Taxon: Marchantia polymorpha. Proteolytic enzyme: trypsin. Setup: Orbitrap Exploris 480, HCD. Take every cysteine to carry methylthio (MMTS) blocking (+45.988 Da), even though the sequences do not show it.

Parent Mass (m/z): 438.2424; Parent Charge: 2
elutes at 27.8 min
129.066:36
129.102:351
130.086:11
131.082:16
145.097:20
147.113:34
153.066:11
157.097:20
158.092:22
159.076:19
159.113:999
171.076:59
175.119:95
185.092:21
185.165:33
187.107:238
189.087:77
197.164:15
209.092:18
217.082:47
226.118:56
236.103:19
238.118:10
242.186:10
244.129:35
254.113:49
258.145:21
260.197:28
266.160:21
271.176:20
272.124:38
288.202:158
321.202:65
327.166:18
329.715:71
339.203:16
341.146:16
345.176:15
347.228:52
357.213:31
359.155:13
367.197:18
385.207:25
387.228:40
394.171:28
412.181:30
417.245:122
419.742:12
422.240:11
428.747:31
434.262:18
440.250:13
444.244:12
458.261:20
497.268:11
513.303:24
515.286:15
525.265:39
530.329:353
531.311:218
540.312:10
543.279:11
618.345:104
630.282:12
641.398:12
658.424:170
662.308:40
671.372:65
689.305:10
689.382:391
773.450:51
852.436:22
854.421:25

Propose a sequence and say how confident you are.
SVASPSSIK, probability 99%

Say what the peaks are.
a2 = 159.113, y7 = 689.382, y1-H2O = 129.102, b2 = 187.107, y5 = 531.311, y6 = 618.345, y7-H2O = 671.372, y3 = 347.228, int. SPS-H2O = 254.113, int. SPS = 272.124, y1 = 147.113, y2 = 260.197, int. PSSI = 385.207, y5-H2O = 513.303, b3 = 258.145, int. SP = 185.092, y5++ = 266.160, int. SP-CO = 157.097, int. AS = 159.076, b4-H2O = 327.166, y4 = 434.262, int. AS-CO = 131.082, b4 = 345.176, int. SPSS = 359.155, y1-NH3 = 130.086, y2-H2O = 242.186

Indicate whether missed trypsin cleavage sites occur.
None.

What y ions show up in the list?
y1, y2, y3, y4, y5, y6 and y7.

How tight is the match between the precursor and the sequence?
Taking 438.2453 as the calculated m/z, the error equals -6.6 ppm.